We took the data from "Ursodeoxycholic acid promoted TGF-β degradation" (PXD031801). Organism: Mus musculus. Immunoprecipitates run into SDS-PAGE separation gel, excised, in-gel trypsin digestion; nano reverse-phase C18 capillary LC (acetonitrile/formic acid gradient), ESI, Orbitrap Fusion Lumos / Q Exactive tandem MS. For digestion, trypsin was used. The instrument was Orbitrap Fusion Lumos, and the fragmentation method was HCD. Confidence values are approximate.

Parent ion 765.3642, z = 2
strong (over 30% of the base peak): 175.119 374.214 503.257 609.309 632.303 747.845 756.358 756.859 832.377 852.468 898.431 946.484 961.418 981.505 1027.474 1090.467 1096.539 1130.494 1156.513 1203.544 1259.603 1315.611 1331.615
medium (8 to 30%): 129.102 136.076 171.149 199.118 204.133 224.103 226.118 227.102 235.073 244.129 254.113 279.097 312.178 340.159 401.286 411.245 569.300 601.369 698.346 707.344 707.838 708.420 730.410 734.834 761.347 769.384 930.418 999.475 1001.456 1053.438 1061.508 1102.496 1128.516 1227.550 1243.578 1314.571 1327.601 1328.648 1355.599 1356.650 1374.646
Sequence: (ac)-RQLEEAEEEAQR (90%)
Formula: C61H100N20O26; Matched intensity: 46%; Bond coverage: 11 of 11; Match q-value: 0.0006; Residues whose order the peaks leave open: none
Ions assigned:
y1: 175.12
y3: 374.21
y4: 503.26
y5: 632.30
y6: 761.35
y7: 832.38
y8: 961.42
y9: 1090.47
y10: 1203.54
y11: 1331.62
b1: 199.12
b4: 569.30
b5: 698.35
b6: 769.38
b7: 898.43
b8: 1027.47
b9: 1156.51
b10: 1227.55
b11: 1355.60
y11-NH3: 1314.57
a8: 999.48
a9: 1128.52
parent-H2O++: 756.36
parent-NH3++: 756.86